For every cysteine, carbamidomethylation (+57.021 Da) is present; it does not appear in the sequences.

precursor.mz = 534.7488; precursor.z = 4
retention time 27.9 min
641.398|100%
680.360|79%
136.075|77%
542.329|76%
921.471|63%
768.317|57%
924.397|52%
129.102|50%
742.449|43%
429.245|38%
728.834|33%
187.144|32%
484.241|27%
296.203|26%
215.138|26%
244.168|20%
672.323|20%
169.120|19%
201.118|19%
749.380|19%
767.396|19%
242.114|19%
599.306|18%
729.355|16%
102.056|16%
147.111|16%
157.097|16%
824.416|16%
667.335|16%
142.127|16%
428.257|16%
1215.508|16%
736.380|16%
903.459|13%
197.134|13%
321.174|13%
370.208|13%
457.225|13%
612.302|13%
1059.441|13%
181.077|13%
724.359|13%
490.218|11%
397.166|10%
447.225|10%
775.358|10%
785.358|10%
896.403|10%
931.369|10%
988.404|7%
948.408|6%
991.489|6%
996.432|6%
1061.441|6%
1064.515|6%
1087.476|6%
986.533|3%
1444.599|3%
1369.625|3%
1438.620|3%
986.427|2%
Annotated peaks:
147.11 → y1
321.17 → y3
484.24 → y4
680.36 → y6
767.40 → y7
824.42 → y8
921.47 → y9
157.10 → b2
924.40 → b9
1087.48 → b10
1215.51 → b11
749.38 → y7-H2O
903.46 → y9-H2O
1438.62 → b14-H2O
986.43 → b19-H2O²⁺
129.10 → a2
896.40 → a9
242.11 → int PGS
397.17 → int CVH
447.23 → int SPVY
102.06 → imm(E)
136.08 → imm(Y)
Best match: GVCVHGNAEYQPGSPVYSSK - 99%
Elemental formula: C92H138N26O31S
Precursor mass error: -3.8 ppm
Share of listed intensity explained: 41%
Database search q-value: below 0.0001
Protein match: Mucin-2 (MUC2, Q02817)
Protein positions: 5034-5053

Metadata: The study covers Homo sapiens and Trypanosoma cruzi cruzi. Protein cleavage by trypsin. Spectrometer: TripleTOF 6600.